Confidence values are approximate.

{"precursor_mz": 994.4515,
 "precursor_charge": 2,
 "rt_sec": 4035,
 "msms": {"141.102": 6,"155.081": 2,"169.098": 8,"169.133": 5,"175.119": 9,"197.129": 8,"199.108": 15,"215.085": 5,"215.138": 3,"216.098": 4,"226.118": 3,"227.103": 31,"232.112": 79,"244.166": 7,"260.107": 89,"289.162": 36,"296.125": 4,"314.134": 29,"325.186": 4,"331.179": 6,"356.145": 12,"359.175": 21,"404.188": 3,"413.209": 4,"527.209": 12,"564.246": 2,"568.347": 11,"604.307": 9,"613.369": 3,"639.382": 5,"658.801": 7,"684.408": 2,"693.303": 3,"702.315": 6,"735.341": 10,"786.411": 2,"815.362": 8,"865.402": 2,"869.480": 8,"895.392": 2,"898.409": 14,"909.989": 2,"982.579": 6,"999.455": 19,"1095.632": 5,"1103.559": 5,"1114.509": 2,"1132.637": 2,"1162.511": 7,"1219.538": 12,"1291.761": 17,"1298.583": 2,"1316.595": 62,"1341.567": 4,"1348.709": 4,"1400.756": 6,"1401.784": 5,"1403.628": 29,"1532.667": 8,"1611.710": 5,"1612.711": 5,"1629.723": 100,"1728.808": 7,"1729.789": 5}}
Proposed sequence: C(+57.02)VVPESPGYTYMSLDGGR (99%)
Mods: carbamidomethylation on C1; Theoretical neutral mass: 1986.8815 Da; Precursor mass error: +3.5 ppm; Intensity explained: 78%; Backbone bonds with an ion: 14 of 17; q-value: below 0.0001
Fragment annotation: 155.081 internal-PG, 169.133 internal-VP-CO, 175.119 y1, 197.129 internal-VP, 199.108 internal-PE-CO, 227.103 internal-PE, 232.112 a2, 260.107 b2, 289.162 y3, 296.125 internal-PES-H2O, 314.134 internal-PES, 331.179 a3, 359.175 b3, 404.188 y4, 604.307 y6, 658.801 y12(2+), 702.315 y13(2+), 735.341 y7, 815.362 y15(2+), 898.409 y8, 999.455 y9, 1162.511 y10, 1219.538 y11, 1298.583 y12-H2O, 1316.595 y12, 1403.628 y13, 1532.667 y14, 1611.710 y15-H2O, 1612.711 y15-H2O isotope, 1629.723 y15

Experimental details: Sampled organism(s): Dreissena polymorpha. The protein sample was treated with trypsin for digestion. Instrument used: Q Exactive.